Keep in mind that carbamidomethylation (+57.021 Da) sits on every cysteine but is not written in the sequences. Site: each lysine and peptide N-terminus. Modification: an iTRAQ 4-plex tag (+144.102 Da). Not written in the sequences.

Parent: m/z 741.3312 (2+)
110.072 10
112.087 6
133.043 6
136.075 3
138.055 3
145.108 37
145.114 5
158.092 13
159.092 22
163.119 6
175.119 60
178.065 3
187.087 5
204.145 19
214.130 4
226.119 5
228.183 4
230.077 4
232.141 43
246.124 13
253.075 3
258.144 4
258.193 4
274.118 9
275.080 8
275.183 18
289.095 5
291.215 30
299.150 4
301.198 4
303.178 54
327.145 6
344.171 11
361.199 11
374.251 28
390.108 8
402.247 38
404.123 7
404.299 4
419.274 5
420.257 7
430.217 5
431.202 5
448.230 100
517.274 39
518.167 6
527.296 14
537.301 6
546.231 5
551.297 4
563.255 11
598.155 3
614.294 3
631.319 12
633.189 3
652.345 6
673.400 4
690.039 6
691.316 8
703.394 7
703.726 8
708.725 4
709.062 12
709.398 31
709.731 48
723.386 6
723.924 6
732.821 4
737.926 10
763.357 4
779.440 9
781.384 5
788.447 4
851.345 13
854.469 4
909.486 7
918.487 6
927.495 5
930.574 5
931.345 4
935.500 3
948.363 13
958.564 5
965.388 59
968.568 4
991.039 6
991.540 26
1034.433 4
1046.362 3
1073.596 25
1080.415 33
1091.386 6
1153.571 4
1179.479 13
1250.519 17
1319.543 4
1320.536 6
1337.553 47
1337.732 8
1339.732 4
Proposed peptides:
- SAVDNCQDSWR (0.99)
Formula: C57[13C]3H92N19[15N]O22S; Theoretical neutral mass: 1480.6487 Da; Share of listed intensity explained: 60%; From protein: 6-phosphogluconate dehydrogenase, decarboxylating (Pgd, Q9DCD0); Protein positions: 397-407; Precursor neutral mass: 1480.648 Da; Residues the ladder does not order: none
Peak annotations:
imm R-NH3 112.087
imm C(cam) 133.043
intact tag 145.108
y1-NH3 158.092
imm W 159.092
y1 175.119
a1 204.145
int(DN) 230.077
b1 232.141
int(SW-CO) 246.124
int(SW) 274.118
int(NC) 275.080
a2 275.183
int(CQ) 289.095
b2 303.178
y2-NH3 344.171
y2 361.199
a3 374.251
int(DNC) 390.108
b3 402.247
int(CQD) 404.123
y3-H2O 430.217
y3-NH3 431.202
y3 448.230
b4 517.274
int(DNCQ) 518.167
y4-NH3 546.231
y4 563.255
b5-NH3 614.294
b5 631.319
y5 691.316
precursor-NH3++ 732.821
y6 851.345
y7-NH3 948.363
y7 965.388
b8 1034.433
y8 1080.415
y9 1179.479
y10 1250.519

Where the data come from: The sample was prepared from Mus musculus. Enzymatic digestion was performed using trypsin. Measurements were performed with Q Exactive as the instrument.